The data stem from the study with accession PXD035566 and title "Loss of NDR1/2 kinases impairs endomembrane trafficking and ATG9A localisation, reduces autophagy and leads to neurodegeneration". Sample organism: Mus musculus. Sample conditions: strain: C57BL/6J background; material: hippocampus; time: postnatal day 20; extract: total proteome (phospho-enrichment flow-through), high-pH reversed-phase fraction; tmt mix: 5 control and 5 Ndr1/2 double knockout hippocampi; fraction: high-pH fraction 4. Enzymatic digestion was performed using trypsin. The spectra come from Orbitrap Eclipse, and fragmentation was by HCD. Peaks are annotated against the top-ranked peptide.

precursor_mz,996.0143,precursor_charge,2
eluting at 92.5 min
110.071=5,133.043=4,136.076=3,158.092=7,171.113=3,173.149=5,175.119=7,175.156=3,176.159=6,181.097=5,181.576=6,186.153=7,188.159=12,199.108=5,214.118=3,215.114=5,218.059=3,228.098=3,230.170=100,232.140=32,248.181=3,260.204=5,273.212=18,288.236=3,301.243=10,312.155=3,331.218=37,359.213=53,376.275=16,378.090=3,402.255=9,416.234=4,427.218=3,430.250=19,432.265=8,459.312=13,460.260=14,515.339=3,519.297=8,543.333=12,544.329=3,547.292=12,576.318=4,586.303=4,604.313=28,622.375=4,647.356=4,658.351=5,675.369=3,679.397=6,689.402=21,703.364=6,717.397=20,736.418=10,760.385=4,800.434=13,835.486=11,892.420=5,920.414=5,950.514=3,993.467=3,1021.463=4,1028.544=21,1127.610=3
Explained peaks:
  376.275 y_1
  359.213 b_1
  460.260 b_2
  547.292 b_3
  604.313 b_4
  717.397 b_5
  459.312 y_2-CH4SO
  622.375 y_3-CH4SO
  679.397 y_4-CH4SO
  736.418 y_5-CH4SO
  835.486 y_6-CH4SO
  950.514 y_7-CH4SO
  586.303 b_4-H2O
  800.434 b_6-CH4SO
  1028.544 b_8-CH4SO
  1127.610 b_9-CH4SO
  331.218 a_1
  432.265 a_2
  519.297 a_3
  576.318 a_4
  689.402 a_5
  214.118 int(VGG)
  136.076 imm Y
  230.170 intact tag
Proposed sequence: [+229.1629]-ETSGLM[+15.9949]LDVGGYM[+15.9949]K[+229.1629] (prob. 0.99)
Molecular formula: C80[13C]8H145N17[15N]2O28S2
Calculated monoisotopic mass: 1990.0157 Da
Backbone bonds with an ion: 6 of 13
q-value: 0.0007
Source protein: Phospholysine phosphohistidine inorganic pyrophosphate phosphatase (Lhpp, Q9D7I5)
Species: Mus musculus
Observed mass: 1990.014 Da
Order not shown by the fragments: M6-M13